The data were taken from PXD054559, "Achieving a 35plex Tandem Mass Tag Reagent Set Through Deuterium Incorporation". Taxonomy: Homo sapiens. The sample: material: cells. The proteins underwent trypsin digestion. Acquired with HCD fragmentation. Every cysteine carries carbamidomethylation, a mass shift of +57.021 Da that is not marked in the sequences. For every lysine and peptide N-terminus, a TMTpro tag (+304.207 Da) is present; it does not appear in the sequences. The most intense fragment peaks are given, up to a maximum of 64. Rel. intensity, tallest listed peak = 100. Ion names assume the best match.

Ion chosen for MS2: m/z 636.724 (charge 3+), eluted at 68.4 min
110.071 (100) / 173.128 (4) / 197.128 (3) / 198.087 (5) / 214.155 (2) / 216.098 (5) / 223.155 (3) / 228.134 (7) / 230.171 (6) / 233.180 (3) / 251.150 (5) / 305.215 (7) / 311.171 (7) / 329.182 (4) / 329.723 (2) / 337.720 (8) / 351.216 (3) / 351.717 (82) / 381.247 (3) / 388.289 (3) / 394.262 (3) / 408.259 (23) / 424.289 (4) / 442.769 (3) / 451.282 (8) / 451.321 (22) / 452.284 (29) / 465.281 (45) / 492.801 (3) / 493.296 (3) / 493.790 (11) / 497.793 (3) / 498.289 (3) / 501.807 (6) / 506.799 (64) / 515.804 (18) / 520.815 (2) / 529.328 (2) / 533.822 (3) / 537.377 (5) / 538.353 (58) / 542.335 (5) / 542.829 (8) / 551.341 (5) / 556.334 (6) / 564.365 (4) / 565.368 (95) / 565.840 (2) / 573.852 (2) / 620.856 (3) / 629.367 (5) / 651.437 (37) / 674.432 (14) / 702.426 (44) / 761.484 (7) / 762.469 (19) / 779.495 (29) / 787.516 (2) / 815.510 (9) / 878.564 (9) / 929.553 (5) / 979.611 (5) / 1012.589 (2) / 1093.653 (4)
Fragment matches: 451.321 y1 +K; 538.353 y2 +S; 651.437 y3 +L; 779.495 y4 +Q; 878.564 y5 +V; 979.611 y6 +T; 1093.653 y7 +N; 452.284 b1 +F; 565.368 b2 +L; 702.426 b3 +H; 351.717 b3^2; 815.510 b4 +L; 408.259 b4^2; 929.553 b5 +N; 465.281 b5^2; 515.804 b6^2 +T; 629.367 b8^2 +VQ; 761.484 y4-18; 762.469 y4-17; 381.247 y4-18^2; 1012.589 b6-18; 506.799 b6-18^2; 556.334 b7-18^2; 620.856 b8-17^2; 424.289 a1; 537.377 a2; 674.432 a3; 787.516 a4; 198.087 internal-NT-18; 216.098 internal-NT; 223.155 internal-LH-28; 228.134 internal-LN; 251.150 internal-LH; 311.171 internal-LNT-18; 329.182 internal-LNT; 110.071 imm. H; 305.215 tag ion
Candidates:
1) FLHLNTVQLSK, very strong
Chemical formula: C76[13C]14H148N18[15N]4O22
Intensity explained: 88%